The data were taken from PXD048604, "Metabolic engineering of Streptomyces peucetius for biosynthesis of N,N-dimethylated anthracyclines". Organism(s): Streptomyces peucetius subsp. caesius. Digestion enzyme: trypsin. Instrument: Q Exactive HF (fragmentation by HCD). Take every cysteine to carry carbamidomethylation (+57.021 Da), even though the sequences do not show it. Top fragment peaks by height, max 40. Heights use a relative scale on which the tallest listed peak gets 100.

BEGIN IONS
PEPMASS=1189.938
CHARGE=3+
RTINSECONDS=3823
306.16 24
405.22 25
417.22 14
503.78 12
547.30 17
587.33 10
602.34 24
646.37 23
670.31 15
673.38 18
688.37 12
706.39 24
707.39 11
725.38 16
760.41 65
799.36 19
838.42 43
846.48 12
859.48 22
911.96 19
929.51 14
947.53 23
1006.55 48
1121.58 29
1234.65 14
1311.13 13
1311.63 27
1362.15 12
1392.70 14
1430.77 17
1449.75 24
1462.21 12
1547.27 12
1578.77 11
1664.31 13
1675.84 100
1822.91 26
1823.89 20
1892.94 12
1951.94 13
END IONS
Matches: {"IQPHAVSLTPESLGWEFPEGGTLDFVSAGKQNR": "99%"}
Formula: C160H243N43O50; Share of listed intensity explained: 83%; Bonds covered: 20 of 32; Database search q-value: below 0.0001; Species: Streptomyces peucetius; Residues the ladder does not order: I1-A5, S7-L8, P10-E11, S12-G14, G21-T22, G29-K30, Q31-R33
Annotated peaks: {"y(3)": 417.22, "y(5)": 602.34, "y(6)": 673.38, "y(7)": 760.41, "y(8)": 859.48, "y(9)": 1006.55, "y(9)++": 503.78, "y(10)": 1121.58, "y(11)": 1234.65, "y(13)": 1392.70, "y(14)": 1449.75, "y(14)++": 725.38, "y(15)": 1578.77, "y(16)": 1675.84, "y(16)++": 838.42, "y(17)": 1822.91, "y(17)++": 911.96, "y(18)": 1951.94, "y(24)++": 1311.13, "b(5)": 547.30, "b(6)": 646.37, "b(8)": 846.48, "b(9)": 947.53, "b(11)++": 587.33, "b(14)": 1430.77, "b(17)": 1892.94, "b(9)-H2O": 929.51, "internal PHA": 306.16, "internal PHAV": 405.22, "y(24)++ isotope": 1311.63}